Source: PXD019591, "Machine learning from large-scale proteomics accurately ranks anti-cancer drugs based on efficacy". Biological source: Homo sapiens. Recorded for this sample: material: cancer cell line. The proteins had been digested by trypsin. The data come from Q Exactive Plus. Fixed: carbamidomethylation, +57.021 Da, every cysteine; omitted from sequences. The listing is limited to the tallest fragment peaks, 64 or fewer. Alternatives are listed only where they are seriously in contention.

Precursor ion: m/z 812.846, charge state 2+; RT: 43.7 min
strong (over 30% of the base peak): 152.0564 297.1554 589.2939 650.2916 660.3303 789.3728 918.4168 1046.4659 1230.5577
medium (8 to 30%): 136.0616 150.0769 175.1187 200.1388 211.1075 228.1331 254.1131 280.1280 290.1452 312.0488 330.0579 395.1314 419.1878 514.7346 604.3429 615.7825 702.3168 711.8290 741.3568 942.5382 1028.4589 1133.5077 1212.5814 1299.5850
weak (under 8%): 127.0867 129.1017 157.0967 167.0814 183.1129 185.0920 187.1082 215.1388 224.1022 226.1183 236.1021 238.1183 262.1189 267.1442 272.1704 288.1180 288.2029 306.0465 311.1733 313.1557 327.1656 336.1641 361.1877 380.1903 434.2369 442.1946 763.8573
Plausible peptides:
1) NLS(ph)PSQEEAGLEDGV | 0.90
Calculated monoisotopic mass: 1623.6665 Da | Matched intensity: 49% | Bonds covered: 9 of 14 | Taxon: Homo sapiens | Specificity: one end was not made by the enzyme
Assignments: 167.08 (int(PS-H2O)) | 185.09 (int(PS)) | 200.14 (a2) | 211.11 (b2-NH3) | 228.13 (b2) | 297.16 (b3-H3PO4) | 313.16 (int(PSQ)) | 395.13 (b3) | 419.19 (y4) | 442.19 (int(PSQE)) | 589.29 (y6) | 660.33 (y7) | 763.86 (parent-H3PO4++) | 789.37 (y8) | 918.42 (y9) | 1028.46 (y10-H2O) | 1046.47 (y10) | 1133.51 (y11) | 1230.56 (y12) | 1299.59 (y13-H3PO4)